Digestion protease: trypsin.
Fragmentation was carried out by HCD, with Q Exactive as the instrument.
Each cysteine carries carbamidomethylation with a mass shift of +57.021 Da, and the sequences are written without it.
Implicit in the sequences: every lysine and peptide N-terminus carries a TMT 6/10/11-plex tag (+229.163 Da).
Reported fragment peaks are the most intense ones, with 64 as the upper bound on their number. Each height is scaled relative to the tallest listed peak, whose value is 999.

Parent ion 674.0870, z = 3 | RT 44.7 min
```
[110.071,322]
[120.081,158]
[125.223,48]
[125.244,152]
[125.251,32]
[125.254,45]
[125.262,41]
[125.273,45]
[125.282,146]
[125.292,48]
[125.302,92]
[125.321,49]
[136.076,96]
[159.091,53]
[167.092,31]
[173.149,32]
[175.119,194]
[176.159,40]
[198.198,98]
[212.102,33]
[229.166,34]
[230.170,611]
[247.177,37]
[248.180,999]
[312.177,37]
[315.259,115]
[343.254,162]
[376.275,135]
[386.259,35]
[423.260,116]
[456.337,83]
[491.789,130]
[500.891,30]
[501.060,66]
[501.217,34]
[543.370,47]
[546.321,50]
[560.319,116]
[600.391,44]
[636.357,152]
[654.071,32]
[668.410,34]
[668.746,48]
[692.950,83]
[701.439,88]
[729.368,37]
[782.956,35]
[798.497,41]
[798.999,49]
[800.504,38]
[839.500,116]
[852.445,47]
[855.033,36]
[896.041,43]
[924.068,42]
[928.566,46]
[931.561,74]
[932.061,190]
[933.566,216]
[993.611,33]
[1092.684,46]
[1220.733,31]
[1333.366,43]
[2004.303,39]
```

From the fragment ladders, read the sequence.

The precursor has m/z 674.0870 and charge 3+, which gives a neutral mass of 2019.239 Da.

y ladder, read from the C-terminal end, beginning with water plus a proton (19.018):
y1 175.119: +156.101 = R
y2 312.177: +137.058 = H
y ion 636.357: +324.180 = an unresolved gap
y ion 993.611: +357.254 = K(+229.16)
y ion 1092.684: +99.073 = V
y ion 1220.733: +128.049 = Q
MH+ - last y ion: 799.51 = an unresolved gap

We read the b series from the N-terminus, starting from a proton (1.007):
b1 343.254: +342.247 = L/I with the terminal +229.16
b2 456.337: +113.083 = L/I
b3 543.370: +87.033 = S
b4 600.391: +57.021 = G
b5 701.439: +101.048 = T
b6 800.504: +99.065 = V
b7 928.566: +128.062 = Q

Sequence with mass gaps: LLSGTVQVK(324.180 Da)HR. L stands for leucine or isoleucine, which have the same mass.

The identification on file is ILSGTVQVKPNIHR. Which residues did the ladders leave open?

324.180 Da is PNI, whose residues add up to 324.180.
Calculated mass 2019.236 Da; observed 2019.239 Da.

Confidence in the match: high
Identified fragments: {"175.119": "y1", "312.177": "y2", "636.357": "y5", "993.611": "y6", "1092.684": "y7", "1220.733": "y8", "782.956": "y12++", "839.500": "y13++", "343.254": "b1", "456.337": "b2", "543.370": "b3", "600.391": "b4", "701.439": "b5", "800.504": "b6", "928.566": "b7", "692.950": "b9++", "798.497": "b11++", "855.033": "b12++", "315.259": "a1", "668.410": "precursor-NH3+++", "110.071": "immonium H", "230.170": "tag ion", "668.746": "precursor-NH3+++ isotope", "798.999": "b11++ isotope"}